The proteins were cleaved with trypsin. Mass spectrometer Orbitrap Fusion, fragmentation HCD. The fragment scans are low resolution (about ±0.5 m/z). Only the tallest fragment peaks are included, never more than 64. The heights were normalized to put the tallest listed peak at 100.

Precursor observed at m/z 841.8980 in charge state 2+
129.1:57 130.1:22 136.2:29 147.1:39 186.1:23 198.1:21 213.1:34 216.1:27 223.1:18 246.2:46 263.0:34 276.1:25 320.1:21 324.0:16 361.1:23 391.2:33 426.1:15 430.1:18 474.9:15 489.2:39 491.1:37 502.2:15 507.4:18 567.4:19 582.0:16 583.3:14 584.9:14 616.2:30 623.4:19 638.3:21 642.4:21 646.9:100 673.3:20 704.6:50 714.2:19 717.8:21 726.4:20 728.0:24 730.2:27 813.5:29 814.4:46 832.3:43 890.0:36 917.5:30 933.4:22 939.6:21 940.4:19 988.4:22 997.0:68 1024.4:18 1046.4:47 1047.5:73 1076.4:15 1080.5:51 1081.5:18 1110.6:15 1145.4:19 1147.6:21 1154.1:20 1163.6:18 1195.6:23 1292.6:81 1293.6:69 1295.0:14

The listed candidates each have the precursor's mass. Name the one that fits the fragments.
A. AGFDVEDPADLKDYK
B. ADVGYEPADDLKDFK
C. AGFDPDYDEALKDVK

Candidate C: AGFDPDYDEALKDVK. Matches among the b and y ions: 8 for A, 1 for B and 14 for C.

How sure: 99%
Fragment ions: 129.1 (b2); 147.1 (y1); 246.2 (y2); 276.1 (b3); 361.1 (y3); 391.2 (b4); 489.2 (y4); 646.9 (y11²⁺); 673.3 (y6); 704.6 (y12²⁺); 917.5 (y8); 1080.5 (y9); 1081.5 (y9 isotope); 1195.6 (y10); 1292.6 (y11); 1293.6 (y11 isotope)